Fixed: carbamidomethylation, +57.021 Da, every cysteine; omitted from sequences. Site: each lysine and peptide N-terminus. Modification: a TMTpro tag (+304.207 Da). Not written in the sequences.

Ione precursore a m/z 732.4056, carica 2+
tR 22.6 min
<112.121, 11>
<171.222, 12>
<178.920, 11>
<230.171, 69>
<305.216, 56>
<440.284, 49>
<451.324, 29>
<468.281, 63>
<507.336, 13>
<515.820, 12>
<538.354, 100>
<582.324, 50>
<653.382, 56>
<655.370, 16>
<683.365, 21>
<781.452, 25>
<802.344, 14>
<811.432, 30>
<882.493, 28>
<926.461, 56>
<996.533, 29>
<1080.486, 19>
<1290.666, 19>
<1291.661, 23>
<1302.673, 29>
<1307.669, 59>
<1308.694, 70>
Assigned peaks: [(451.324, "y1+ +K"), (538.354, "y2+ +S"), (653.382, "y3+ +D"), (882.493, "y5+ +TQ"), (996.533, "y6+ +N"), (468.281, "b1+ +Y"), (582.324, "b2+ +N"), (683.365, "b3+ +T"), (811.432, "b4+ +Q"), (926.461, "b5+ +D"), (440.284, "a1+"), (655.370, "a3+"), (305.216, "whole tag")]
Ranked matches: {"YNTQDSK": "high, 99%"}
Mods: only the fixed ones
Formula: C51[13C]14H104N12[15N]4O21
Mass error: +3.6 ppm
Matched intensity: 60%
Bond coverage: 6 of 6
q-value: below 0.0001
Taxon: Mus musculus

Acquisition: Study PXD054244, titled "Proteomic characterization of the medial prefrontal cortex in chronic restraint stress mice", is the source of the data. The sample was taken from Mus musculus. Conditions of this sample: material: medial prefrontal cortex. Proteolytic enzyme: trypsin. MS used: Orbitrap Fusion Lumos.